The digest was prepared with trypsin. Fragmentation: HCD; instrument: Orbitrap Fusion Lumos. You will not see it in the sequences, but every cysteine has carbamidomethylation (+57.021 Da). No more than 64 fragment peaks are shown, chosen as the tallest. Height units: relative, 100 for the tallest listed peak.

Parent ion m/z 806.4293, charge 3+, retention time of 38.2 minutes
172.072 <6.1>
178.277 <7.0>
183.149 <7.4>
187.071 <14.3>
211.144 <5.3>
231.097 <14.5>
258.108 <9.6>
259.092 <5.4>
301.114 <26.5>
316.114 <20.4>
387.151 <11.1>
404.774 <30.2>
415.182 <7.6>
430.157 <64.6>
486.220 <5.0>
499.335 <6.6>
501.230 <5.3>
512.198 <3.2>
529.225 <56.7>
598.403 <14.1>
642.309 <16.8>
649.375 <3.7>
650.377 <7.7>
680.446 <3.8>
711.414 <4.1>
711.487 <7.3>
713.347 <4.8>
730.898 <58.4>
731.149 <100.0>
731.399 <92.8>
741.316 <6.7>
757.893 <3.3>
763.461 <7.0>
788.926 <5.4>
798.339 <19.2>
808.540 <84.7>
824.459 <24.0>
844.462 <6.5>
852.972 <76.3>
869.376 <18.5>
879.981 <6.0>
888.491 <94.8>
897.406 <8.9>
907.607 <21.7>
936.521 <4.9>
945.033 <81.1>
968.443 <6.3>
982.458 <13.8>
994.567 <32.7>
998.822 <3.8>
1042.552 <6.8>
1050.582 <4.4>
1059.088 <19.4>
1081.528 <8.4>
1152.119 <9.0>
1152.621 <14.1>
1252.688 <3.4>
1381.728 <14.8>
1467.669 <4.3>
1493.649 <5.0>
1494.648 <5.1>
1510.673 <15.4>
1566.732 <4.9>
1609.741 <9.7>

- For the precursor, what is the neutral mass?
  (m/z − 1.00728) × 3 = 2416.266 Da.

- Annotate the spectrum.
  y4+: 499.335
y5+: 598.403
y6+: 711.487
y7+: 808.540
y7++: 404.774
y8+: 907.607
y12++: 711.414
y14++: 824.459
y15++: 852.972
y16++: 888.491
y17++: 945.033
y18++: 994.567
y19++: 1059.088
y21++: 1152.119
b2+: 172.072
b3+: 301.114
b4+: 430.157
b5+: 529.225
b6+: 642.309
b7+: 713.347
b14+: 1510.673
b15+: 1609.741
y15-NH3++: 844.462
y16-NH3++: 879.981
y17-NH3++: 936.521
y19-NH3++: 1050.582
b14-NH3+: 1493.649
a5+: 501.230
int PL-CO: 183.149
int GE: 187.071
int PL: 211.144
int EE-CO: 231.097
int EE: 259.092
int GEE: 316.114
int GEEV: 415.182
int PEREND: 741.316
y21++ isotope: 1152.621
b14-NH3+ isotope: 1494.648

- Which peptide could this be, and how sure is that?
  [Carbamyl]-AGEEVIAGPERENDVPLVVRPK
Reliability: 85%
Other contenders: n/a

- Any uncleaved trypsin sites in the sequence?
  Total missed: 1 (after R11).

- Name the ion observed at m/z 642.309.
  You are looking at b6+ at m/z 642.309, which corresponds to the first 6 residues (AGEEVI), charge 1+.

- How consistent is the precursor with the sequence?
  From the calculated m/z, 806.4310, an error of -2.1 ppm follows.